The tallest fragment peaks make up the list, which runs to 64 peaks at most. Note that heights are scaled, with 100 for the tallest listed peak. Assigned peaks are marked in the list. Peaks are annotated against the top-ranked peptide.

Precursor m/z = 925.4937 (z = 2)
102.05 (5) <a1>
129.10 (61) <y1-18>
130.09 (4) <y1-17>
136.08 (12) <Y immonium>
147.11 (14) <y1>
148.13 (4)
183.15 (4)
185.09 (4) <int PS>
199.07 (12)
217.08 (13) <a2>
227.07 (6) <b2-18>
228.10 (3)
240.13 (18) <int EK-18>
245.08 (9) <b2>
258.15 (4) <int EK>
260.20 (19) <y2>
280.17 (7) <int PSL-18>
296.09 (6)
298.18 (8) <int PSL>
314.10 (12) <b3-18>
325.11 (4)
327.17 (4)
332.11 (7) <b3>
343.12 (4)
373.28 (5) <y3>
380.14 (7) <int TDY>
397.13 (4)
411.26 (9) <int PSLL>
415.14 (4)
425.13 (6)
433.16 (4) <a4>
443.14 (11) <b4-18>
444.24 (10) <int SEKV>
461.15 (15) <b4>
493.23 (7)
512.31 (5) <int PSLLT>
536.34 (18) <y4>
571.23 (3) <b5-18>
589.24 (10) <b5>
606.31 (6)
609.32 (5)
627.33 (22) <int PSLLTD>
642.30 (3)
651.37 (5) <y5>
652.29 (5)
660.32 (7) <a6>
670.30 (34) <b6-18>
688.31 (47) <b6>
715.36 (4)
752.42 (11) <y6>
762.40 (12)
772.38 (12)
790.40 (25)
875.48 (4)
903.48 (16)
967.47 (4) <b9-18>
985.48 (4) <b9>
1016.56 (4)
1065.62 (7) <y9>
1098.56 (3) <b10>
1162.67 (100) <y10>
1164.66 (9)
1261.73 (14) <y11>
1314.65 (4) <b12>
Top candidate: EDSEKVPSLLTDYILK
Est. probability: 0.99
Formula: C83H136N18O29 | Mass error: +0.4 ppm | Explained intensity: 77% | Measured neutral mass: 1848.973 Da

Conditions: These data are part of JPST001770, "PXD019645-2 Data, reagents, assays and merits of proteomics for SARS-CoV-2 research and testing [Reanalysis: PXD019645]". Digest: trypsin. The instrument in this experiment was Orbitrap Fusion Lumos.